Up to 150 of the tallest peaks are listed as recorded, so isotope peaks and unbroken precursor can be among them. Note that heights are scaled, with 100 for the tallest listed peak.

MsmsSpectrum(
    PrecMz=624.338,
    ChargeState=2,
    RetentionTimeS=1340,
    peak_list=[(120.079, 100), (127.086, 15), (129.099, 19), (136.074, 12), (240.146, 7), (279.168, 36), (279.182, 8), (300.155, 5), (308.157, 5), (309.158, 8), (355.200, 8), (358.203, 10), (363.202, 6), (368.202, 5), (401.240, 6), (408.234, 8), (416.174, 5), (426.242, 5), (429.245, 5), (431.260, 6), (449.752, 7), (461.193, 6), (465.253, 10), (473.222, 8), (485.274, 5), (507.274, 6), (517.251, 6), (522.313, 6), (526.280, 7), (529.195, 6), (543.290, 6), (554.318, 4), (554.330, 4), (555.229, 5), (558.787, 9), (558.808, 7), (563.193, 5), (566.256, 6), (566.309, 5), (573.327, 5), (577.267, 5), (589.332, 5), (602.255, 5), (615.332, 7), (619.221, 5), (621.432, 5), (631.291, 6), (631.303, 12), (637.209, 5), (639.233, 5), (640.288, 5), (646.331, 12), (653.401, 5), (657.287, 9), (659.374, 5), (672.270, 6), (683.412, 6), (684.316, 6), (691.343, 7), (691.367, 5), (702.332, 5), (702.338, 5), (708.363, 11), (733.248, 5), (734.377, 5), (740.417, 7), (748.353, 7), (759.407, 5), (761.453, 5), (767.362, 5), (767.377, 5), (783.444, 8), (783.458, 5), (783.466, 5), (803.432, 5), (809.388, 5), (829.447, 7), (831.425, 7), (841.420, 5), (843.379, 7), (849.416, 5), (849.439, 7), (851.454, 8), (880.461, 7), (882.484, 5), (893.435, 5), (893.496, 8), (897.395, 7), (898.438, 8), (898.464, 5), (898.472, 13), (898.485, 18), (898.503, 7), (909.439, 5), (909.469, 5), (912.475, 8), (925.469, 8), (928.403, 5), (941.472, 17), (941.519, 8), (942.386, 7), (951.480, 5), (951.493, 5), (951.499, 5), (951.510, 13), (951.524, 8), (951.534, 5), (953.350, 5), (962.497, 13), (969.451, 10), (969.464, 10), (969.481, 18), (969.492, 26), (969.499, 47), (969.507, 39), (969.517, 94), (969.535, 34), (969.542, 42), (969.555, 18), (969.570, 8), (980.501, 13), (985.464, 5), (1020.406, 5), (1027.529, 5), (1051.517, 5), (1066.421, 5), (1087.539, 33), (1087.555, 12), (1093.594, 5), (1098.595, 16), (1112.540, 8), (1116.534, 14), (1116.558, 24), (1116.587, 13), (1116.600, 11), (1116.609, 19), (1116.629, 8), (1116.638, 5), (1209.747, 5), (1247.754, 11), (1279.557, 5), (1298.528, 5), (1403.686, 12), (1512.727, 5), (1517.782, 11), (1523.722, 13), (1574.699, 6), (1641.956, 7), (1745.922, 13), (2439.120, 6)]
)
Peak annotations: 120.079 is immonium F; 127.086 is a(2); 279.168 is y(2); 355.200 is b(4); 408.234 is b(5)-H2O; 426.242 is b(5); 449.752 is b(10)^2+; 465.253 is y(4); 485.274 is b(11)^2+; 554.330 is b(6); 558.787 is b(12)^2+; 615.332 is prec-H2O^2+; 783.444 is b(9); 880.461 is b(10)-H2O; 893.496 is y(9); 898.472 is b(10); 941.519 is a(11); 951.510 is b(11)-H2O; 962.497 is y(10)-H2O; 969.499 is b(11); 980.501 is y(10); 1093.594 is y(11); 1098.595 is b(12)-H2O; 1116.558 is b(12)
Putative IDs:
1. GPLSAKGTADAFI: 99%
Formula: C56H90N14O18
Monoisotopic mass: 1246.6558 Da
Explained intensity: 26%
Bond coverage: 9 of 12
Precursor neutral mass: 1246.661 Da

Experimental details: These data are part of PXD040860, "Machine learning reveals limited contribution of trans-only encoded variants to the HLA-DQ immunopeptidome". The sample material stems from Homo sapiens. Sample conditions: run type: fraction series; strain: IHW09063; material: HLA-homozygous B lymphoblastoid cells; medium: RPMI with 15% fetal bovine serum and sodium pyruvate; extract: HLA-DQ-bound peptides (SPVL3 antibody affinity eluate); fraction: RP-HPLC fraction 21. Sample preparation did not include digestion with a protease. Acquired on TripleTOF 5600.